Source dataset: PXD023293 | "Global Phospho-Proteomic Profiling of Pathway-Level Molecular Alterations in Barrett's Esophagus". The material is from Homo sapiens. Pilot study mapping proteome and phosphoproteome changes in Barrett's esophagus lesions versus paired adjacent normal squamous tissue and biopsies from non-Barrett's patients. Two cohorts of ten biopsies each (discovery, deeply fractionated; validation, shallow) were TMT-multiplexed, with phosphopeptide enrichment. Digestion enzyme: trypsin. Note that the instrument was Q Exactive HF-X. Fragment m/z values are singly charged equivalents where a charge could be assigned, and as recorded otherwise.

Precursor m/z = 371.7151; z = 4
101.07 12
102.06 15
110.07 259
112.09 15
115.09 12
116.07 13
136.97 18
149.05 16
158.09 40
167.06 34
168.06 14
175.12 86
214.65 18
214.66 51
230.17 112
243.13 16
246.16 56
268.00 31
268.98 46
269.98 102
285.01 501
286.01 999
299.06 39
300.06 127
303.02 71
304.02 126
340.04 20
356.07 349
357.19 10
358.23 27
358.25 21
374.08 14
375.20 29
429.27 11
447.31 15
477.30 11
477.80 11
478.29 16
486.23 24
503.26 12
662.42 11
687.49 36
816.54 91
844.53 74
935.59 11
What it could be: {"(+229.16)-QK(+229.16)EHQEAR": 0.99}
Modifications: a TMT 6/10/11-plex tag on the N-terminus and a TMT 6/10/11-plex tag on K2; Elemental formula: C57[13C]8H108N18[15N]2O19; Precursor mass error: +0.3 ppm; Matched intensity: 26%; Taxon: Homo sapiens; Stretches of unproven order: none
What each peak is:
imm Q 101.07
imm E 102.06
imm H 110.07
imm R-NH3 112.09
y1-NH3 158.09
y1 175.12
whole tag 230.17
y4-H2O++ 243.13
y2 246.16
y3-H2O 357.19
b1 358.23
b2++ 358.25
y3 375.20
y4-NH3 486.23
y4 503.26
a2 687.49
a3 816.54
b3 844.53